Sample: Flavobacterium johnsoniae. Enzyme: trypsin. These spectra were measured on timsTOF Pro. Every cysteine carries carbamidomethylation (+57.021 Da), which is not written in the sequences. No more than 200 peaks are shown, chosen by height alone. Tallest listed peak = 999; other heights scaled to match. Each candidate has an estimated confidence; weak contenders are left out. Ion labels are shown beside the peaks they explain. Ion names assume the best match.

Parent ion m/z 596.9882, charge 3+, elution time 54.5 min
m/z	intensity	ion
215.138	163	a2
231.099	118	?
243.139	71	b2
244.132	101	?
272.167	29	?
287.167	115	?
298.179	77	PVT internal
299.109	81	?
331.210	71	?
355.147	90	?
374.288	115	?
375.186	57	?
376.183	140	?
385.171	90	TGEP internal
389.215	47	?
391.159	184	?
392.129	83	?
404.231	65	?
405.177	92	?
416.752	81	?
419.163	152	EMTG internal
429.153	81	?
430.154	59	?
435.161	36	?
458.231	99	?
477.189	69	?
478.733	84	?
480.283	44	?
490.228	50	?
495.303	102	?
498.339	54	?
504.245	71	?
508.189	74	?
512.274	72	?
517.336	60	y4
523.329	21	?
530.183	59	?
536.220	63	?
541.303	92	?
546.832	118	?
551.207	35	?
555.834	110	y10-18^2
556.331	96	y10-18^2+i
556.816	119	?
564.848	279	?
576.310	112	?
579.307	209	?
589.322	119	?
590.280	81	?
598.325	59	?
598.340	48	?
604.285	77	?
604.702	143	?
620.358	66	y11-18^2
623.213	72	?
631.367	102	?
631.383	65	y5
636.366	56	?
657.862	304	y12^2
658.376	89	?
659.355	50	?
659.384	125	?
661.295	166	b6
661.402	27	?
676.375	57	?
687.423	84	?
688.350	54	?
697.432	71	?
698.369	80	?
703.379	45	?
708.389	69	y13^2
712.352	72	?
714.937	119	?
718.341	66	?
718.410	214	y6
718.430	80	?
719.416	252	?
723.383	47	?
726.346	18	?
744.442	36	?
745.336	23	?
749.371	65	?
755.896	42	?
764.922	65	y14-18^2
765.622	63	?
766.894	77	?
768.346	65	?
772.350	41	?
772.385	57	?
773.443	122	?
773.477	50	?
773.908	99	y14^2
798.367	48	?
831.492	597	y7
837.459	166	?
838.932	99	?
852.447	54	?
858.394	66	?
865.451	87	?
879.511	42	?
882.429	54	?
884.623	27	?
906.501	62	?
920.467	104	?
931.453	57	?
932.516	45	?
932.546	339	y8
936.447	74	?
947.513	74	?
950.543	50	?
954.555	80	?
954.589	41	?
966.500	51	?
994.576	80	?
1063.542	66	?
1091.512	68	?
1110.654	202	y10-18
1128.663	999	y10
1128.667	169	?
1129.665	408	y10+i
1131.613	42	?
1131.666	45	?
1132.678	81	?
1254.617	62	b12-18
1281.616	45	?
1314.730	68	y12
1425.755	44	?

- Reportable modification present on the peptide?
  No, none.

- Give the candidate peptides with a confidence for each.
  LEMTGEPVTISNIEKK, probability 99%

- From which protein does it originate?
  Phage shock protein C (PspC) family protein (SAMN05444388_103178, A0A1M5KR65), residues 171 to 186 (other genes whose proteins hold it: 1).

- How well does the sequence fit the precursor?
  We calculate m/z 596.9852, so the error is +5.0 ppm.

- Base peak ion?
  m/z 1128.663 is y10: the last 10 residues (PVTISNIEKK), charge 1+.